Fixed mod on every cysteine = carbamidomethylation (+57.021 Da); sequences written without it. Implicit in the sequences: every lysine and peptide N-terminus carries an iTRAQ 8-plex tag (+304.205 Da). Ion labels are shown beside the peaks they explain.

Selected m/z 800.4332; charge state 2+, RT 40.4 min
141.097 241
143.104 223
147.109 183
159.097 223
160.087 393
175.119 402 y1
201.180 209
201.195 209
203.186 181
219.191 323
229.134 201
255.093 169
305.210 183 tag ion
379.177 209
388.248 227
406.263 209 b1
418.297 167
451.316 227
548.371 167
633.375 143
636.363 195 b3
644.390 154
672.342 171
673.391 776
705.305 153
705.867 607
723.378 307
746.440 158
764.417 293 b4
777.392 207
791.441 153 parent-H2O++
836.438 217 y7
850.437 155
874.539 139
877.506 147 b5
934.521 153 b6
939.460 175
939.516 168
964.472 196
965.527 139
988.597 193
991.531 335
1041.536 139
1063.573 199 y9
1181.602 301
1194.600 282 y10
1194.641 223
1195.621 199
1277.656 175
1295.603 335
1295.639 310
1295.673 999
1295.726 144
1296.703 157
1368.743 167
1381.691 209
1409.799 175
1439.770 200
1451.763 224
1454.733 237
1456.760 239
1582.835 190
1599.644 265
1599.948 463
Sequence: TMVQLGICAFR [fairly high]
Modified residues: only the fixed ones
Elemental formula: C63[13C]7H118N19[15N]O18S2
Calculated mass: 1598.8580 Da
Bond coverage: 7 of 10
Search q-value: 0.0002
Species: Mus musculus
Neutral mass: 1598.852 Da
Residues the ladder does not order: I7-F10

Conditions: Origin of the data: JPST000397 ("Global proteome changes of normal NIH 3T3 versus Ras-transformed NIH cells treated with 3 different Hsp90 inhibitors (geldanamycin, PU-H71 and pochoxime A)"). The sample was obtained from Mus musculus. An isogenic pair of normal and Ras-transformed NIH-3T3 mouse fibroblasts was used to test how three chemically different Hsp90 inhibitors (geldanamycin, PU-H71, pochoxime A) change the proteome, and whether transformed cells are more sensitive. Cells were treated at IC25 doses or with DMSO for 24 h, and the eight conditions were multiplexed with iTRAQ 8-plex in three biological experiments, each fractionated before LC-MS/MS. The digestion used trypsin. The mass spectrometer was TripleTOF 5600.